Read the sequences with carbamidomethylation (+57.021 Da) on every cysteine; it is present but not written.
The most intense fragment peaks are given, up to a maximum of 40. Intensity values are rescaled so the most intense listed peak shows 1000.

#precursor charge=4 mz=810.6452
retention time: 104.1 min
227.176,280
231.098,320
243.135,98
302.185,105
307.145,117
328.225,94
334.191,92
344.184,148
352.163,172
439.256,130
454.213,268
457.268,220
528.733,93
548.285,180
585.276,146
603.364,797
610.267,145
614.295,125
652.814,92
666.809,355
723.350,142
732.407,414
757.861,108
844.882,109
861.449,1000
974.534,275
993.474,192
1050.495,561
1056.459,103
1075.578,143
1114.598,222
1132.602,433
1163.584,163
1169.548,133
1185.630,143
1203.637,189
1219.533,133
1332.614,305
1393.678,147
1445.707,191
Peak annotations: y5 = 603.364, y5++ = 302.185, y6 = 732.407, y7 = 861.449, y8 = 974.534, y9 = 1075.578, y10 = 1132.602, y11 = 1203.637, b11 = 1169.548, b11++ = 585.276, b12 = 1332.614, b12++ = 666.809, b13 = 1445.707, b13++ = 723.350, y10-H2O = 1114.598, y11-H2O = 1185.630, b15-H2O++ = 844.882, int IE = 243.135, int TIE = 344.184
Best hit: IPSIAERDDGDYICTATSAAGTIEEPFAIR
Reliability: 90%
Mods: only the fixed ones
Molecular formula: C139H219N37O50S
Explained intensity: 59%
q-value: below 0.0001
Observed mass: 3238.552 Da
Order taken from the database: I1-D11, C14-A19, P26-R30
Likely also present: LITEIGPDDLVFCK, charge 2, m/z 810.42; its peaks: b2 = 227.176, y2 = 307.145, b3 = 328.225, y3 = 454.213, b4 = 457.268, y8 = 993.474, y9 = 1050.495, y10 = 1163.584, y12 = 1393.678

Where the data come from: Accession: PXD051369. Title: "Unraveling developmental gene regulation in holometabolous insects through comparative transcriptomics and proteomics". Species sampled: Bombyx mori. The sample was digested using trypsin. Fragmentation: HCD; instrument: Orbitrap Exploris 480.